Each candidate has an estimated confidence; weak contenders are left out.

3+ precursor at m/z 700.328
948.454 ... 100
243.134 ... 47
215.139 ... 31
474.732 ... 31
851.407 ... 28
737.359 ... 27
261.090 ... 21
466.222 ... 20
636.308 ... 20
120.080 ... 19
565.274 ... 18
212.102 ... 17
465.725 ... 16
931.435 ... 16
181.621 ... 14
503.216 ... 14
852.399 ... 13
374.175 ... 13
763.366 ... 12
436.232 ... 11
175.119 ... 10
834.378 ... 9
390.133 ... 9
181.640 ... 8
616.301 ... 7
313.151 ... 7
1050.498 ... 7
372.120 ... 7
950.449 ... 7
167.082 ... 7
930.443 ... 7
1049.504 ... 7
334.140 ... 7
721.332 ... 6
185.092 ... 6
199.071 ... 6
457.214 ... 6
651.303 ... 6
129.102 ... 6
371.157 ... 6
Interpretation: IEMELFADTTPNTAENFR (0.99)
Mods: none | Theoretical neutral mass: 2097.9677 Da | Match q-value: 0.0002 | Species: Arabidopsis thaliana | Order taken from the database: I1-E2, A7-T9, N16-F17
Annotation:
175.119 y1
436.232 y3
565.274 y4
636.308 y5
737.359 y6
851.407 y7
948.454 y8
474.732 y8++
1049.504 y9
243.134 b2
374.175 b3
503.216 b4
616.301 b5
763.366 b6
834.378 y7-NH3
930.443 y8-H2O
465.725 y8-H2O++
466.222 y8-NH3++
931.435 b8-H2O
215.139 a2
212.102 internal PN
261.090 internal EM
313.151 internal TPN
334.140 internal FAD
372.120 internal EME-H2O
390.133 internal EME
120.080 immonium F
1050.498 y9 isotope

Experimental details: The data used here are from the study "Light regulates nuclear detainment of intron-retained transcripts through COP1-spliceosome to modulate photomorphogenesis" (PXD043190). The analysed material came from Arabidopsis thaliana. Sample details: genotype: DCS3 overexpression (HA tag); treatment: immunoprecipitation bait DCS3 (HA tag). Enzyme used for proteolysis: trypsin. Instrument used: Orbitrap Fusion. Fragmentation used: HCD.